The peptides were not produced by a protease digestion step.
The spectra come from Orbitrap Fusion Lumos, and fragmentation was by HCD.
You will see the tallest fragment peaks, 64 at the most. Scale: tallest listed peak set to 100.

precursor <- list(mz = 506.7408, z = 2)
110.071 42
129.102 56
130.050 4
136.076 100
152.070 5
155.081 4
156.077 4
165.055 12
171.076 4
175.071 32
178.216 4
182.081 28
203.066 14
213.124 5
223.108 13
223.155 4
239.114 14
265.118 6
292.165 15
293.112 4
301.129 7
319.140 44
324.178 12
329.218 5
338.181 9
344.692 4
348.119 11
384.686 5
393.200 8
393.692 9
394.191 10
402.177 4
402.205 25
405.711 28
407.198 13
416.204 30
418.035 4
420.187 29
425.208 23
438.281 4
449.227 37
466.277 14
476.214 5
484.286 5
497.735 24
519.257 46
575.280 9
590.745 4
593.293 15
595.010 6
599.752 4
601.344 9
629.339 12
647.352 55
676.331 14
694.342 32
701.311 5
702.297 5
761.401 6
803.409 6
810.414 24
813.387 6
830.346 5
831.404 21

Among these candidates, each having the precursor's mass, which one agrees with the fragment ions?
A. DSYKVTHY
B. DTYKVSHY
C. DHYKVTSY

A, namely DSYKVTHY. Compare the matched b and y ions: 14 for A, 6 for B and 4 for C.

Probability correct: 99%
Ions assigned: 110.07 is imm. H | 136.08 is imm. Y | 175.07 is a2 | 182.08 is y1 | 203.07 is b2 | 239.11 is internal TH | 292.17 is internal YK | 301.13 is y2-18 | 319.14 is y2 | 324.18 is y5^2 | 329.22 is internal KVT | 338.18 is internal VTH | 348.12 is b3-18 | 402.18 is y3-18 | 405.71 is y6^2 | 407.20 is b7-18^2 | 416.20 is b7^2 | 420.19 is y3 | 449.23 is y7^2 | 466.28 is internal KVTH | 476.21 is b4-18 | 497.74 is parent-18^2 | 519.26 is y4 | 575.28 is b5-18 | 593.29 is b5 | 629.34 is y5-18 | 647.35 is y5 | 676.33 is b6-18 | 694.34 is b6 | 803.41 is a7 | 810.41 is y6 | 813.39 is b7-18 | 831.40 is b7